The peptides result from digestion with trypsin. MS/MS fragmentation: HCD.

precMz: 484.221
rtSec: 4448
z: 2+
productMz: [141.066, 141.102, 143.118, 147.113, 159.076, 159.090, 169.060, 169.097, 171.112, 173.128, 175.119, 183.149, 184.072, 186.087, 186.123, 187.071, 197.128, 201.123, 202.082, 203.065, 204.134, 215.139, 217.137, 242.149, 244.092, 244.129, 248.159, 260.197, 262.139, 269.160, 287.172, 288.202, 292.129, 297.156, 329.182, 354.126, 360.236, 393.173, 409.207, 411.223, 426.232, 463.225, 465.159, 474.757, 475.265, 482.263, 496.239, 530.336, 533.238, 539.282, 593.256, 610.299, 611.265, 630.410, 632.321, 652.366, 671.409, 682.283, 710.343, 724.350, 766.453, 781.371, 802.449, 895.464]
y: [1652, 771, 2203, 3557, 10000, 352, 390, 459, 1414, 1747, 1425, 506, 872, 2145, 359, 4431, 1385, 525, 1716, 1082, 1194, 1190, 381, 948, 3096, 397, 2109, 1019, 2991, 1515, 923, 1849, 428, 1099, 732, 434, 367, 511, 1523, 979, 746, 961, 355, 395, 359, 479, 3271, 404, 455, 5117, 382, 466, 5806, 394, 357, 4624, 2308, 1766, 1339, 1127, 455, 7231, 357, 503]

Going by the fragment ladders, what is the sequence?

Precursor at m/z 484.221 and 2+, hence neutral mass 966.427 Da.

y ladder as read from the C-terminus, with water plus a proton (19.018) as the base:
y1 147.113: +128.095 = K
y2 262.139: +115.026 = D
y3 409.207: +147.068 = F
y4 496.239: +87.032 = S
y5 611.265: +115.026 = D
y6 724.350: +113.085 = L/I
y7 781.371: +57.021 = G
From the final y ion to the full peptide (MH+): 186.06 = possibly W, or A + D, or E + G (order not shown)

b ladder (N-terminus first), start = proton (1.007):
b ion 187.071: +186.064 = possibly W, or A + D, or E + G (order not shown)
b ion 244.092: +57.021 = G

Putting the steps together: [gap 186.064]GLDSFDK. This is not a full sequence. L is written for L/I.

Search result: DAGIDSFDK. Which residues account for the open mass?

The gap of 186.064 is DA, calculated 186.064.
The peptide's calculated mass is 966.429 Da.

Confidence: 0.99
Fragment assignments: 143.118 internal GI-28 | 147.113 y1 | 159.076 a2 | 169.060 b2-18 | 171.112 internal GI | 187.071 b2 | 203.065 internal DS | 242.149 internal AGI | 244.092 b3 | 244.129 y2-18 | 262.139 y2 | 409.207 y3 | 465.159 internal DSFD | 496.239 y4 | 593.256 y5-18 | 611.265 y5 | 724.350 y6 | 781.371 y7